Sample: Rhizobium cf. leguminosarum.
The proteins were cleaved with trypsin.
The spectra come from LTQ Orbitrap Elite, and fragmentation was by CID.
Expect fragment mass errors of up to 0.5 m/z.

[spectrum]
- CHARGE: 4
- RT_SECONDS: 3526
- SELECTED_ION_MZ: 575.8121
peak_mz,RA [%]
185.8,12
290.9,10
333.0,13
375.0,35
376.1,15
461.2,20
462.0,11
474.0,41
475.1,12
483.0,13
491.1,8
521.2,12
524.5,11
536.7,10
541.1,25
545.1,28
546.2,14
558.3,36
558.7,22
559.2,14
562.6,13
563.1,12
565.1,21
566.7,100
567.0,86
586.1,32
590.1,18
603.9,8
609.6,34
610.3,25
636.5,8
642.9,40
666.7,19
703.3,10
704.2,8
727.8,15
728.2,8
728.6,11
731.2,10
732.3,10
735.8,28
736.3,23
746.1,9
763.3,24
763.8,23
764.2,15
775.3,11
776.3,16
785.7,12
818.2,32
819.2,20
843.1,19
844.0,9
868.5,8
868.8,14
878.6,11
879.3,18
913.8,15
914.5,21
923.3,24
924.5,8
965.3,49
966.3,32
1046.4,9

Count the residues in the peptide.
22 amino acid residues.

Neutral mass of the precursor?
First m/z − 1.00728, then × 4: 2299.219 Da.

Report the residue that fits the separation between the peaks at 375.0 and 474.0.
The two peaks differ by 99.0; this matches valine (V), residue mass 99.1.

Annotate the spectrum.
375.0 y(3) +AER | 474.0 y(4) +V | 545.1 y(5) +A | 731.2 y(7) +DA | 727.8 y(13)++ | 763.3 y(14)++ +A | 868.5 y(16)++ +PL | 565.1 b(6) | 775.3 b(8) +PL | 558.3 b(11)++ +AIR | 735.8 b(14)++ +PEE | 491.1 b(14)+++ | 843.1 b(16)++ +VD | 878.6 b(17)++ +A | 586.1 b(17)+++ | 913.8 b(18)++ +A | 609.6 b(18)+++ | 642.9 b(19)+++ +V | 475.1 y(4) iso1

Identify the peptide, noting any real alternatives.
1. HIAATAPLAIRPEEVDAAVAER [firm]

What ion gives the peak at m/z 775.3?
The peak at m/z 775.3 is assigned to b(8), which represents the first 8 residues (HIAATAPL), charge 1+.

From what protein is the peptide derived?
Elongation factor Ts (tsf, B5ZN84, Rhizobium leguminosarum), residues 192 to 213 (not unique: other genes encoding it, 1).

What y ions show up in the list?
y3, y4, y5, y7, y13, y14 and y16.